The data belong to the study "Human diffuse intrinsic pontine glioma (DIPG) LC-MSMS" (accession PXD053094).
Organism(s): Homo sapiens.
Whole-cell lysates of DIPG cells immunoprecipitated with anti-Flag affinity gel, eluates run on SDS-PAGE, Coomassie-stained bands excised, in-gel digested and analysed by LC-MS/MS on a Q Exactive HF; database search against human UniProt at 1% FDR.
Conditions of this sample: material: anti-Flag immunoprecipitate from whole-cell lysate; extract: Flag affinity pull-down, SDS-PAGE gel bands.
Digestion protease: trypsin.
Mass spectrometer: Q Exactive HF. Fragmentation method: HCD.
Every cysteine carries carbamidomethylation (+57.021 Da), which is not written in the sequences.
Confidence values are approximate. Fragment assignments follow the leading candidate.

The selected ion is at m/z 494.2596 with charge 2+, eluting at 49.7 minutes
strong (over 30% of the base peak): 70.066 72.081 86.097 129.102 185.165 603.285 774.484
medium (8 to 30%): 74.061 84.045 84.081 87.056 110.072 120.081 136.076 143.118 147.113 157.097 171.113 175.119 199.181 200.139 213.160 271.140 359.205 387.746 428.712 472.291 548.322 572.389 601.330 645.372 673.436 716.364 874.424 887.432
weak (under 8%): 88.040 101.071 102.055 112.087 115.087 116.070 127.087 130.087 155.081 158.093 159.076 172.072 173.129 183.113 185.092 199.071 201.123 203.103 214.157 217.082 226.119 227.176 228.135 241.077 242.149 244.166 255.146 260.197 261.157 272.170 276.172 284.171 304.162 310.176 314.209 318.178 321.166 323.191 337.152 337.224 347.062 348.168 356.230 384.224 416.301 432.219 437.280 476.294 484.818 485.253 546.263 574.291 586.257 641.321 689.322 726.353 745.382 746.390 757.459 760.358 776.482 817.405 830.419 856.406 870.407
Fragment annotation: 70.07 -> imm(P); 74.06 -> imm(T); 84.05 -> imm(E-18); 86.10 -> imm(L/I); 88.04 -> imm(D); 102.06 -> imm(E); 112.09 -> imm(R-17); 143.12 -> a2; 158.09 -> y1-17; 171.11 -> b2; 175.12 -> y1; 228.14 -> y4-17^2; 244.17 -> a3; 255.15 -> y2-17; 272.17 -> y2; 359.21 -> y3; 428.71 -> y8-18^2; 472.29 -> y4; 485.25 -> precursor-18^2; 601.33 -> y5; 716.36 -> y6; 817.41 -> y7; 856.41 -> y8-18; 874.42 -> y8
What it could be:
  LGTDEISPR [0.99]
Calculated monoisotopic mass: 986.5033 Da; Matched intensity: 32%; Source protein: Unconventional myosin-Ic (MYO1C, O00159); Location: 901-909; Taxon: Homo sapiens; Residues the ladder does not order: none